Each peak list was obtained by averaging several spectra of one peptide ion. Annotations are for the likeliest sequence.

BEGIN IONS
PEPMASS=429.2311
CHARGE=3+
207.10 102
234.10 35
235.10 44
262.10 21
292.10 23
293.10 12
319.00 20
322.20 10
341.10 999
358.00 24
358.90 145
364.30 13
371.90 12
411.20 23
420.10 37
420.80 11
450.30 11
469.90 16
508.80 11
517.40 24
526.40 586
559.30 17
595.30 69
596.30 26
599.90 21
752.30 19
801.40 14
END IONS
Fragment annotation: {"y3-18": 341.10, "y9^2": 526.40, "a2": 207.10, "b2": 235.10, "y9-18^2": 517.40, "y10^2": 599.90, "y2": 262.10, "y5": 559.30, "y7": 801.40}
Best candidate: SFLHLESLPDK (almost certain, 99%)
PTMs: none; Formula: C59H92N14O18; Calculated monoisotopic mass: 1284.6714 Da; Explained intensity: 78%; Cleavages seen: 5 of 10; Source protein: Alpha-2-macroglobulin (A2m, P06238); Position in protein: 460-470; Organism: Rattus norvegicus; Order not shown by the fragments: L3-H4, L5-E6, S7-P9, D10-K11

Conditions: The specimen is from Rattus norvegicus. Precursors were fragmented using CID. Fragments were measured at unit resolution, so match them within 0.5 m/z.